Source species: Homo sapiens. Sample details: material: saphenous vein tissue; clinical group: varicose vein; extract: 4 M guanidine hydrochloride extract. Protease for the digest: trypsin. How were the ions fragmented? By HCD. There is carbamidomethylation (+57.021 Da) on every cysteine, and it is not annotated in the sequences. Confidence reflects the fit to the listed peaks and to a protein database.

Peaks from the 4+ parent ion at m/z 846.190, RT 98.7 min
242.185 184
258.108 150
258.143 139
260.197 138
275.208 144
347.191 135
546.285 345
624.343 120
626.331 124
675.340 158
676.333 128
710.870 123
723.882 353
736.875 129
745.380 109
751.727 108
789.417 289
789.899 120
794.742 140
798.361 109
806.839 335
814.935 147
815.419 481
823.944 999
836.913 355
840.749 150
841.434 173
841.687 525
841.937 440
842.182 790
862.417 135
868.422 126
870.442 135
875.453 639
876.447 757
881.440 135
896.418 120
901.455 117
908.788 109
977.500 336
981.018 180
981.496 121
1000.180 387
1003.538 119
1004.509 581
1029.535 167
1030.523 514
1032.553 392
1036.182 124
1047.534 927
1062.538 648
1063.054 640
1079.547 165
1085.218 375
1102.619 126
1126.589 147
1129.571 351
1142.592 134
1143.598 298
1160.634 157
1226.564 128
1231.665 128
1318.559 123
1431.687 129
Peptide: KLKGTEDEVEKYSESVKEAQEKLEQAEKK picked at isotope +1 - 85%
Modifications: none
Chemical formula: C145H242N38O54
Calculated monoisotopic mass: 3379.7359 Da
Explained intensity: 31%
Cleavages seen: 11 of 28
Source protein: Tropomyosin beta chain (TPM2, P07951)
Taxon: Homo sapiens
Residues the ladder does not order: K1-L2, G4-E6, V9-E10, S13-S15, V16-Q20, E21-E27
Ion assignments:
275.208: y2
1102.619: y9
981.018: y17²⁺
1062.538: y18²⁺
1126.589: y19²⁺
870.442: y22³⁺
908.788: y23³⁺
1004.509: y26³⁺
242.185: b2
258.143: b7³⁺
901.455: b8
1129.571: b10
710.870: b12²⁺
862.417: b15²⁺
1036.182: b27³⁺
1231.665: y21-H2O²⁺
745.380: b13-H2O²⁺
841.434: precursor-H2O⁴⁺
841.687: precursor-NH3⁴⁺
841.937: precursor-NH3⁴⁺ iso1
842.182: precursor-NH3⁴⁺ iso2